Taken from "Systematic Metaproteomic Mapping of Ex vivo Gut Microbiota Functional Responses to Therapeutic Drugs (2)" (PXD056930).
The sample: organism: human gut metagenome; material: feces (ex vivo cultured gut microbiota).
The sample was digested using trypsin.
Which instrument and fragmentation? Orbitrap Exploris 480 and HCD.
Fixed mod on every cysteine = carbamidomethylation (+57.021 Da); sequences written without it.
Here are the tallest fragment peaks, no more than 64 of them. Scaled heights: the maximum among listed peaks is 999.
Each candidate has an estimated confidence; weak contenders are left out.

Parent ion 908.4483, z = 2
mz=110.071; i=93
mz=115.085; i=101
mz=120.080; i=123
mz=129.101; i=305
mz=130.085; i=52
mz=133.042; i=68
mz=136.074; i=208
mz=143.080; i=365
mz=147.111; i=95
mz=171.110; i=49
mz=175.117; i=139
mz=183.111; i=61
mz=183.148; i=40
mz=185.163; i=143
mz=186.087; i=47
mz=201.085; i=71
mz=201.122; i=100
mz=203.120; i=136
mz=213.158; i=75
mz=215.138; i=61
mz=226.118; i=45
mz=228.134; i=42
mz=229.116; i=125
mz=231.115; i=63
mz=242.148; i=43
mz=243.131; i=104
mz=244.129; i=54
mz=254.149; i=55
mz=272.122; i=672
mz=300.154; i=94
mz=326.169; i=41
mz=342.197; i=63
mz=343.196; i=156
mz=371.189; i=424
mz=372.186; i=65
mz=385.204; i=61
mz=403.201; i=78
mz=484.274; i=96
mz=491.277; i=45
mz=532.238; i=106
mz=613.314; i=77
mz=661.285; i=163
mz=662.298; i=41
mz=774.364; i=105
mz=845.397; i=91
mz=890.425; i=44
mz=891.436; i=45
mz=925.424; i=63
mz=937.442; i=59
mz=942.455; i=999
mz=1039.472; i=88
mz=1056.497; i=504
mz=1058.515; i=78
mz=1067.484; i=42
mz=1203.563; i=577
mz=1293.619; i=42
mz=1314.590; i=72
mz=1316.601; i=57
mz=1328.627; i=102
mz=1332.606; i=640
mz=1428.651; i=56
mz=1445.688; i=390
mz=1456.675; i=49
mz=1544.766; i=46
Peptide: AAEVIEFNPALEENNR
Chance of being right: 99%
Could also be: none
PTMs: none | Calculated monoisotopic mass: 1814.8799 Da | Error: +1.2 ppm | Share of listed intensity explained: 76% | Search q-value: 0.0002 | Precursor neutral mass: 1814.882 Da | Order not fixed by the main ion series: none
Peak assignments: 115.085: a2, 120.080: imm F, 143.080: b2, 175.117: y1, 185.163: internal VI-CO, 201.085: internal AE, 201.122: internal EV-CO, 213.158: internal VI, 215.138: internal IE-CO, 229.116: internal EV, 243.131: internal IE, 244.129: a3, 272.122: b3, 300.154: internal AEV, 342.197: internal EVI, 343.196: a4, 371.189: b4, 403.201: y3, 484.274: b5, 532.238: y4, 613.314: b6, 661.285: y5, 774.364: y6, 845.397: y7, 925.424: y8-NH3, 942.455: y8, 1039.472: y9-NH3, 1056.497: y9, 1203.563: y10, 1314.590: y11-H2O, 1332.606: y11, 1428.651: y12-NH3, 1445.688: y12, 1544.766: y13